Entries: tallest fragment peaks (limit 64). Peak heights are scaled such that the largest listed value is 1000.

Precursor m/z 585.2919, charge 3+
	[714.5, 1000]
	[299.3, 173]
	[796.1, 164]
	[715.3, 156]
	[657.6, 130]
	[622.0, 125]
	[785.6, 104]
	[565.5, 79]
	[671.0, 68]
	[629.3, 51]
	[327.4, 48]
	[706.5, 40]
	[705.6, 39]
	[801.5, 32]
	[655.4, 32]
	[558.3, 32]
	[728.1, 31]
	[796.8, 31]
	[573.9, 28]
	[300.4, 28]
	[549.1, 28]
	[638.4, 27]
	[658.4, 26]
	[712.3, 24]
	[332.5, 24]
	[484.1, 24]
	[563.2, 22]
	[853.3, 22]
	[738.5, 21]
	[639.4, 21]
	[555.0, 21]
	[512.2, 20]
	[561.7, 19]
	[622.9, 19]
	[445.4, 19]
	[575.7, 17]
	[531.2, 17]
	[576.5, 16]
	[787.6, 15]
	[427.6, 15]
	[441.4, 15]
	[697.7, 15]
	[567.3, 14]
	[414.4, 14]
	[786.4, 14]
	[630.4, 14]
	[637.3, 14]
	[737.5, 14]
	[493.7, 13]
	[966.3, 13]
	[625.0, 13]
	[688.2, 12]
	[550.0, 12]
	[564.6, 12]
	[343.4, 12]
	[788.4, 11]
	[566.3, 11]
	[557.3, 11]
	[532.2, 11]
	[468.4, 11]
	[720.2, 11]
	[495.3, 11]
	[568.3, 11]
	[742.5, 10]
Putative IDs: {"YYNALYIFTHGTYK": "99%"}
Modifications: none | Molecular formula: C86H116N18O22 | Calculated mass: 1752.8512 Da | Explained intensity: 54% | Source protein: PCI domain-containing protein (BEMITA_LOCUS9166, A0A9P0AFF8) | Residues: 91-104 | Organism: Bemisia tabaci | Precursor neutral mass: 1752.854 Da
Ion assignments:
	[714.5, 1000] [y12²⁺]
	[299.3, 173] [a2]
	[796.1, 164] [y13²⁺]
	[715.3, 156] [unassigned]
	[657.6, 130] [y11²⁺]
	[622.0, 125] [y10²⁺]
	[785.6, 104] [unassigned]
	[565.5, 79] [y9²⁺]
	[671.0, 68] [unassigned]
	[629.3, 51] [unassigned]
	[327.4, 48] [unassigned]
	[706.5, 40] [unassigned]
	[705.6, 39] [unassigned]
	[801.5, 32] [unassigned]
	[655.4, 32] [unassigned]
	[558.3, 32] [unassigned]
	[728.1, 31] [unassigned]
	[796.8, 31] [unassigned]
	[573.9, 28] [unassigned]
	[300.4, 28] [unassigned]
	[549.1, 28] [unassigned]
	[638.4, 27] [unassigned]
	[658.4, 26] [unassigned]
	[712.3, 24] [unassigned]
	[332.5, 24] [unassigned]
	[484.1, 24] [unassigned]
	[563.2, 22] [unassigned]
	[853.3, 22] [y7]
	[738.5, 21] [unassigned]
	[639.4, 21] [unassigned]
	[555.0, 21] [unassigned]
	[512.2, 20] [unassigned]
	[561.7, 19] [unassigned]
	[622.9, 19] [unassigned]
	[445.4, 19] [unassigned]
	[575.7, 17] [unassigned]
	[531.2, 17] [unassigned]
	[576.5, 16] [unassigned]
	[787.6, 15] [unassigned]
	[427.6, 15] [unassigned]
	[441.4, 15] [unassigned]
	[697.7, 15] [unassigned]
	[567.3, 14] [unassigned]
	[414.4, 14] [unassigned]
	[786.4, 14] [unassigned]
	[630.4, 14] [unassigned]
	[637.3, 14] [unassigned]
	[737.5, 14] [unassigned]
	[493.7, 13] [unassigned]
	[966.3, 13] [unassigned]
	[625.0, 13] [unassigned]
	[688.2, 12] [unassigned]
	[550.0, 12] [unassigned]
	[564.6, 12] [unassigned]
	[343.4, 12] [unassigned]
	[788.4, 11] [unassigned]
	[566.3, 11] [unassigned]
	[557.3, 11] [unassigned]
	[532.2, 11] [unassigned]
	[468.4, 11] [unassigned]
	[720.2, 11] [unassigned]
	[495.3, 11] [unassigned]
	[568.3, 11] [unassigned]
	[742.5, 10] [unassigned]

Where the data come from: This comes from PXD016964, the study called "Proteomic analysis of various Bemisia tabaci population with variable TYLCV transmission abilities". Organism of origin: Bemisia tabaci. Whole-body proteomes of nine laboratory-reared whitefly populations from two cryptic species (MEAM1 and MED) differing in their ability to transmit Tomato yellow leaf curl virus were compared. The aim was to find insect and bacterial symbiont proteins associated with efficient virus transmission, with three biological and three technical replicates per population. Recorded for this sample: material: whole adult insects; medium: cotton seedlings. Cleaved with trypsin. Note that the instrument was LTQ Orbitrap Velos. Fragment tolerance: 0.5 m/z.